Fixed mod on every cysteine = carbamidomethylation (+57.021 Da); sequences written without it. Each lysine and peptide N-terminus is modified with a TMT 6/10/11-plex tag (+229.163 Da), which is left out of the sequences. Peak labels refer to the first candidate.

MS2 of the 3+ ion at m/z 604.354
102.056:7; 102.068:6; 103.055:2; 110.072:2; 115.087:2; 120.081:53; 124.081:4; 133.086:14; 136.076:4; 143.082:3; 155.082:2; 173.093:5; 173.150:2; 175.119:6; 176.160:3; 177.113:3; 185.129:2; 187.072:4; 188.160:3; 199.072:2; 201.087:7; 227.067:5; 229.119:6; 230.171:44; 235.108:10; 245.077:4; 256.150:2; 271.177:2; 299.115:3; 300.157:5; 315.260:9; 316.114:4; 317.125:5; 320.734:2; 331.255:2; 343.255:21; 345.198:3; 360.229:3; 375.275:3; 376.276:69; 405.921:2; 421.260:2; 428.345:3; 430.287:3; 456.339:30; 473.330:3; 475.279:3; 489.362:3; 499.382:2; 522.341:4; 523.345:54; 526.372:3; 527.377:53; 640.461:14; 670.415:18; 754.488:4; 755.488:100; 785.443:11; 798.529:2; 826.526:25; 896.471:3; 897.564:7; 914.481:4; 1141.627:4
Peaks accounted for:
376.276,y1 +K
523.345,y2 +F
670.415,y3 +F
785.443,y4 +D
914.481,y5 +E
343.255,b1 +L
456.339,b2 +I
527.377,b3 +A
640.461,b4 +L
755.488,b5 +D
826.526,b6 +A
897.564,b7 +A
1141.627,b9 +ED
896.471,y5-18
315.260,a1
428.345,a2
499.382,a3
798.529,a6
115.087,internal-AA-28
143.082,internal-AA
173.093,internal-AE-28
185.129,internal-IA
187.072,internal-DA
201.087,internal-AE
227.067,internal-ED-18
229.119,internal-LD
245.077,internal-ED
300.157,internal-ALD
316.114,internal-AED
102.056,immonium E
120.081,immonium F
230.171,tag ion
Candidate: LIALDAAEDFFK (confident, 99%)
Elemental formula: C80[13C]8H137N15[15N]2O23
Calculated mass: 1810.0282 Da
Bonds covered: 11 of 11
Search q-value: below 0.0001
Protein: Melanoregulin (Mreg, Q6NVG5)
Protein positions: 173-184
Protein's organism: Mus musculus
Residues whose order the peaks leave open: none

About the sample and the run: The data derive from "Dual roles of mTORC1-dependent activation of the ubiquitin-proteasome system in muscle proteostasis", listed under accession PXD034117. Species: Mus musculus. Recorded for this sample: material: skeletal muscle. Proteolysis was carried out with trypsin. Instrument for these spectra: Q Exactive HF.